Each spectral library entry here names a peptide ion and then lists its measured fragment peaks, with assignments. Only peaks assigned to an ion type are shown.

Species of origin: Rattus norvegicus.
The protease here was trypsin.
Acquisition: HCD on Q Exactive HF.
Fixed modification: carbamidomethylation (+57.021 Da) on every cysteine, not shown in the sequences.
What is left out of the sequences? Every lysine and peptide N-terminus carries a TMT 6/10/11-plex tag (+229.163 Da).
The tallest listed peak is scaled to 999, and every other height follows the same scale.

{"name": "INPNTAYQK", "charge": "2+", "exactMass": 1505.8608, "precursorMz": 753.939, "peaks": [[230.171, 999, "intact tag"], [315.260, 254, "a1"], [343.255, 466, "b1"], [376.279, 357, "y1"], [429.305, 61, "a2"], [457.298, 568, "b2"], [504.335, 155, "y2"], [667.399, 204, "y3"], [738.440, 158, "y4"], [744.938, 197, "p-18^2"], [745.428, 386, "p-17^2"], [769.445, 77, "b5"], [839.489, 80, "y5"], [840.479, 111, "b6"], [953.516, 51, "y6"], [1003.549, 61, "b7"], [1050.581, 404, "y7"], [1131.604, 86, "b8"], [1164.621, 368, "y8"]]}
Confidence: almost certain, 99%

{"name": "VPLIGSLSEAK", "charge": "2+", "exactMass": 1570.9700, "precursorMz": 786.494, "peaks": [[183.150, 49, "int(PL-28)"], [211.144, 98, "int(PL)"], [230.171, 617, "intact tag"], [301.244, 445, "a1"], [329.239, 999, "b1"], [376.276, 259, "y1"], [447.315, 181, "y2"], [539.378, 93, "b3"], [576.362, 47, "y3"], [622.376, 132, "y10^2"], [652.461, 95, "b4"], [663.392, 148, "y4"], [776.471, 52, "y5"], [777.486, 43, "p-18^2"], [863.511, 43, "y6"], [920.527, 230, "y7"], [1033.610, 141, "y8"], [1146.688, 29, "y9"], [1243.749, 687, "y10"]]}
Confidence: almost certain, 99%

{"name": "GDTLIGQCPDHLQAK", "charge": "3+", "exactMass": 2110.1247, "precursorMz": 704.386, "peaks": [[101.072, 136, "immonium Q"], [110.072, 524, "immonium H"], [133.043, 221, "immonium C(cam)"], [230.171, 614, "intact tag"], [376.277, 486, "y1"], [402.218, 240, "b2"], [413.261, 271, "y5^2"], [447.314, 836, "y2"], [519.307, 295, "y7^2"], [558.348, 134, "y3-17"], [575.372, 999, "y3"], [599.317, 129, "y8^2"], [616.352, 543, "b4"], [688.467, 683, "y4"], [691.860, 179, "y10^2"], [698.715, 407, "p-17^3"], [712.348, 453, "b11^2"], [729.438, 483, "b5"], [748.393, 100, "y11^2"], [768.890, 236, "b12^2"], [786.463, 224, "b6"], [825.514, 184, "y5"], [832.925, 131, "b13^2"], [914.520, 454, "b7"], [1037.595, 329, "y7"], [1074.556, 354, "b8"], [1197.620, 100, "y8"], [1286.631, 237, "b10"]]}
Confidence: almost certain, 99%